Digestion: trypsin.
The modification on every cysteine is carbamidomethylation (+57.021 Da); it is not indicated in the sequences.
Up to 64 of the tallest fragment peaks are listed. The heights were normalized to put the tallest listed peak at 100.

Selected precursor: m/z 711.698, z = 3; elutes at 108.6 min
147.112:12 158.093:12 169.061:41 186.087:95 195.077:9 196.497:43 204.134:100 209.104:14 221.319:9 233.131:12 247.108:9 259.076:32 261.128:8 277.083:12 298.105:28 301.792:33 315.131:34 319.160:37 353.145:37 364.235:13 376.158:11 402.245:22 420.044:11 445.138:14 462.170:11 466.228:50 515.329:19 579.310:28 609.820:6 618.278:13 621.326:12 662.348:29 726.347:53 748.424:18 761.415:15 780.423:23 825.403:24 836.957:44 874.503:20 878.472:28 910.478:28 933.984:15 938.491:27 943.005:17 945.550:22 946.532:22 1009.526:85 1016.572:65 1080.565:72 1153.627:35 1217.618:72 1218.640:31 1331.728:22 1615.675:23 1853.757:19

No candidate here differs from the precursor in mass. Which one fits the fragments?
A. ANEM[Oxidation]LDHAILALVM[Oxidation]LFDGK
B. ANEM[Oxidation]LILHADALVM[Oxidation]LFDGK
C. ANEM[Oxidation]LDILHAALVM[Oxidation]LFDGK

Final answer: C, ANEM[Oxidation]LDILHAALVM[Oxidation]LFDGK. b and y ions with a match: 12 for A, 12 for B and 14 for C.

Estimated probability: 99%
Annotation: 147.112 y1 | 158.093 a2 | 169.061 b2-17 | 186.087 b2 | 204.134 y2 | 209.104 int. HA | 233.131 int. M[Oxidation]L-28 | 247.108 int. VM[Oxidation] | 259.076 int. EM[Oxidation]-18 | 261.128 int. M[Oxidation]L | 277.083 int. EM[Oxidation] | 298.105 b3-17 | 315.131 b3 | 319.160 y3 | 364.235 int. ILH | 445.138 b4-17 | 462.170 b4 | 466.228 y4 | 579.310 y5 | 662.348 y6-64 | 726.347 y6 | 761.415 y7-64 | 825.403 y7 | 874.503 y8-64 | 938.491 y8 | 1009.526 y9 | 1016.572 y10-64 | 1080.565 y10 | 1153.627 y11-64 | 1217.618 y11